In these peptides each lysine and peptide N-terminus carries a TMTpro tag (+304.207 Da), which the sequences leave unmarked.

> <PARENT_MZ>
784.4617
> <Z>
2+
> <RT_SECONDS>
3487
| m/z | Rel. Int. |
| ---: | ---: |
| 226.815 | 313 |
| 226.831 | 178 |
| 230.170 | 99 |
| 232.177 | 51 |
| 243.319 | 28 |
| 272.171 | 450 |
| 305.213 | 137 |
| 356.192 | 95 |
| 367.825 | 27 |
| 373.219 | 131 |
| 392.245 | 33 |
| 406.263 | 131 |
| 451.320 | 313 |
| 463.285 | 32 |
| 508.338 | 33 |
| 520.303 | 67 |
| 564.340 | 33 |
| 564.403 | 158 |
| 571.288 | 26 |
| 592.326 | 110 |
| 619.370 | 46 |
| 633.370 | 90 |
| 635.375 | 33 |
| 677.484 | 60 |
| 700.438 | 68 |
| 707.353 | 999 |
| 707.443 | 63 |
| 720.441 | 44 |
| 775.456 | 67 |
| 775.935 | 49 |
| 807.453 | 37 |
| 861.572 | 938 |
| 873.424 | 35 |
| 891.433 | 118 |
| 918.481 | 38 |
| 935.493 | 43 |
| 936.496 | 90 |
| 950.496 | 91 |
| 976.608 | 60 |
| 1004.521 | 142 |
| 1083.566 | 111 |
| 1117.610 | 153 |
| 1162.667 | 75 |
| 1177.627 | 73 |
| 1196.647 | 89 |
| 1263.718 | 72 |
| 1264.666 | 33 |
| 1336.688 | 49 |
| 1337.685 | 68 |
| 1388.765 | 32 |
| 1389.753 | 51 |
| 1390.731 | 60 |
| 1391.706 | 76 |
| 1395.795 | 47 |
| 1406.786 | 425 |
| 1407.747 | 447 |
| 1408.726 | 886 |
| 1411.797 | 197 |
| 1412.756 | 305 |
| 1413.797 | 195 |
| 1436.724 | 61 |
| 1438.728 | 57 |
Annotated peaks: y1 (451.320) | y2 (564.403) | y3 (677.484) | y5 (861.572) | y6 (976.608) | y8 (1162.667) | b1 (406.263) | b2 (463.285) | b3 (592.326) | b4 (707.353) | b6 (891.433) | b7 (1004.521) | b8 (1117.610) | b6-H2O (873.424) | a3 (564.340) | precursor-H2O 2+ (775.456) | whole tag (305.213)
Match: TGEDPSLLK
Confidence in the match: almost certain, 99%
Modified residues: only the fixed ones | Chemical formula: C57[13C]14H120N12[15N]4O22 | Calculated monoisotopic mass: 1566.9114 Da | Mass error: -1.6 ppm | Intensity explained: 39% | Backbone bonds with an ion: 7 of 8 | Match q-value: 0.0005
Probably co-isolated: SQVSTEFIPTR/2 at m/z 784.93, with y3 (373.219) | b2 (520.303) | b3 (619.370) | y5 (633.370) | b5 (807.453) | b6 (936.496) | y8 (950.496) | b7 (1083.566) | y10 (1177.627) | b8 (1196.647)

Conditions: Taxonomy: Bdellovibrio bacteriovorus HD100. Sample conditions: strain: HD100 and K-12 MG1655; material: cell pellet; genotype: wild type; medium: Ca/HEPES buffer. The peptides result from digestion with trypsin. These spectra were measured on Orbitrap Fusion Lumos.